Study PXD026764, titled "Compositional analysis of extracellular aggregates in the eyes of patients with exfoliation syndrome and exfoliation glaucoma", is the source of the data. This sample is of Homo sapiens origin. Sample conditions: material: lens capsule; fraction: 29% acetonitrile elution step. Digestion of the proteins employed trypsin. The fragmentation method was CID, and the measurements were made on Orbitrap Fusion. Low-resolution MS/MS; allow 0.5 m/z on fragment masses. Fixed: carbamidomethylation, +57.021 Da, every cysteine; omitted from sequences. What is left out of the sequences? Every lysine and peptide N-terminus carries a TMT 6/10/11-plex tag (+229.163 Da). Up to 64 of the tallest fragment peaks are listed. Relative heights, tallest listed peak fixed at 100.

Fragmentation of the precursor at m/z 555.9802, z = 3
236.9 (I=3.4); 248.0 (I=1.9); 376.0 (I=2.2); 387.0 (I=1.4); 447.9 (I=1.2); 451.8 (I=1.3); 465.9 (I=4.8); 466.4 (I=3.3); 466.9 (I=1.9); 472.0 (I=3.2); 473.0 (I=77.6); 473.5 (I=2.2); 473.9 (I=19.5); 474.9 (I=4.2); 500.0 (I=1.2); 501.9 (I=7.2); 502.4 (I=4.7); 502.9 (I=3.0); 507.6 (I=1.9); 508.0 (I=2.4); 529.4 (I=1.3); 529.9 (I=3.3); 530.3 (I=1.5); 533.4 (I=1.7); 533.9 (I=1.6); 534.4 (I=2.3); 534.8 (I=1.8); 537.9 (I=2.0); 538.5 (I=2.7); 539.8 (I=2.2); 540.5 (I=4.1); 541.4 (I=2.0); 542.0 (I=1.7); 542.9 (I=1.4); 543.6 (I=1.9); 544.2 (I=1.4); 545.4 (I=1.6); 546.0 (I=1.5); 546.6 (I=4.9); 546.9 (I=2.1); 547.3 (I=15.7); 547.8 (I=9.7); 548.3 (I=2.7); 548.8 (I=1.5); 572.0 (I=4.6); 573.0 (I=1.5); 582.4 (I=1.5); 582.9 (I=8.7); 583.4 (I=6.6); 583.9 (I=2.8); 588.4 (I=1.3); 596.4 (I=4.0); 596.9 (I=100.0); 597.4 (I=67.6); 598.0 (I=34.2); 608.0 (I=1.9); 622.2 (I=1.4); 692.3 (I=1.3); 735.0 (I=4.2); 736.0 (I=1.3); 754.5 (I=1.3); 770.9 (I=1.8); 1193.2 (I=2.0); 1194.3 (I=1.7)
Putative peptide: HGAIYCYVPK, 0.95
Formula: C72[13C]8H122N16[15N]2O18S
Monoisotopic mass: 1664.9114 Da
Error: +4.4 ppm
Cleavages seen: 4 of 9
What each peak is:
236.9 (I=3.4) y2++; 248.0 (I=1.9) ?; 376.0 (I=2.2) y1; 387.0 (I=1.4) ?; 447.9 (I=1.2) ?; 451.8 (I=1.3) ?; 465.9 (I=4.8) b6++; 466.4 (I=3.3) ?; 466.9 (I=1.9) ?; 472.0 (I=3.2) ?; 473.0 (I=77.6) y2; 473.5 (I=2.2) ?; 473.9 (I=19.5) ?; 474.9 (I=4.2) ?; 500.0 (I=1.2) ?; 501.9 (I=7.2) ?; 502.4 (I=4.7) ?; 502.9 (I=3.0) ?; 507.6 (I=1.9) ?; 508.0 (I=2.4) ?; 529.4 (I=1.3) ?; 529.9 (I=3.3) ?; 530.3 (I=1.5) ?; 533.4 (I=1.7) ?; 533.9 (I=1.6) ?; 534.4 (I=2.3) ?; 534.8 (I=1.8) ?; 537.9 (I=2.0) ?; 538.5 (I=2.7) b7-H2O++; 539.8 (I=2.2) ?; 540.5 (I=4.1) ?; 541.4 (I=2.0) ?; 542.0 (I=1.7) ?; 542.9 (I=1.4) ?; 543.6 (I=1.9) ?; 544.2 (I=1.4) ?; 545.4 (I=1.6) ?; 546.0 (I=1.5) ?; 546.6 (I=4.9) ?; 546.9 (I=2.1) ?; 547.3 (I=15.7) b7++; 547.8 (I=9.7) ?; 548.3 (I=2.7) ?; 548.8 (I=1.5) ?; 572.0 (I=4.6) y3; 573.0 (I=1.5) y3 isotope; 582.4 (I=1.5) ?; 582.9 (I=8.7) ?; 583.4 (I=6.6) ?; 583.9 (I=2.8) ?; 588.4 (I=1.3) ?; 596.4 (I=4.0) ?; 596.9 (I=100.0) b8++; 597.4 (I=67.6) ?; 598.0 (I=34.2) ?; 608.0 (I=1.9) ?; 622.2 (I=1.4) ?; 692.3 (I=1.3) ?; 735.0 (I=4.2) y4; 736.0 (I=1.3) y4 isotope; 754.5 (I=1.3) ?; 770.9 (I=1.8) ?; 1193.2 (I=2.0) ?; 1194.3 (I=1.7) ?